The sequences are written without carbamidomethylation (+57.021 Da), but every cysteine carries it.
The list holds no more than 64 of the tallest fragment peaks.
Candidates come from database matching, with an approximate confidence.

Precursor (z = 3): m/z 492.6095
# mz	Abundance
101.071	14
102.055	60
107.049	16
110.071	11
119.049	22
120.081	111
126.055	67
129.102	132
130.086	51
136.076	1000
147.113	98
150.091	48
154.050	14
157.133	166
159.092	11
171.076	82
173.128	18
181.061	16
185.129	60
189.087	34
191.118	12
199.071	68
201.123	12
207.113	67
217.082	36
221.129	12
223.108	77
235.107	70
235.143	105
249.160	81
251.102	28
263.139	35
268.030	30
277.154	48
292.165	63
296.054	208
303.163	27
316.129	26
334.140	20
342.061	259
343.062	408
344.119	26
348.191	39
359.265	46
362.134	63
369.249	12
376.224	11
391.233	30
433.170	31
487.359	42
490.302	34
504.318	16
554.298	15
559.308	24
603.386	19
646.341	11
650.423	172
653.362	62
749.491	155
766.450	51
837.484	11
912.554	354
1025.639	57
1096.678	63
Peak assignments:
102.055: a1
129.102: y1-H2O
130.086: y1-NH3
136.076: imm. Y
147.113: y1
157.133: AI-CO internal
185.129: AI internal
189.087: a2
199.071: b2-H2O
207.113: YA-CO internal
217.082: b2
223.108: SY-CO internal
235.107: YA internal
235.143: YV-CO internal
249.160: IY-CO internal
251.102: SY internal
263.139: YV internal
277.154: IY internal
292.165: YK internal
348.191: YAI internal
359.265: y3
362.134: b3-H2O
376.224: IYV internal
391.233: VYK internal
433.170: b4-H2O
487.359: y4
490.302: VYKV internal
504.318: YKVL internal
554.298: YVYK internal
650.423: y5
749.491: y6
912.554: y7
1025.639: y8
1096.678: y9
Candidate: ESYAIYVYKVLK [99%]
Modified residues: none
Molecular formula: C72H110N14O19
Matched intensity: 67%
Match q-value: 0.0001
Neutral mass: 1474.807 Da
Order not fixed by the main ion series: E1-S2, V10-L11

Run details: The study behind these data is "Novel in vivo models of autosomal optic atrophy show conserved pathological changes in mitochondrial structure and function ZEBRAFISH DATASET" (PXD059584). The material is from Danio rerio. Recorded for this sample: material: larval heads. The digesting enzyme was trypsin. Which instrument? Q Exactive. Charge deconvolution was applied to those fragments whose charge was readable.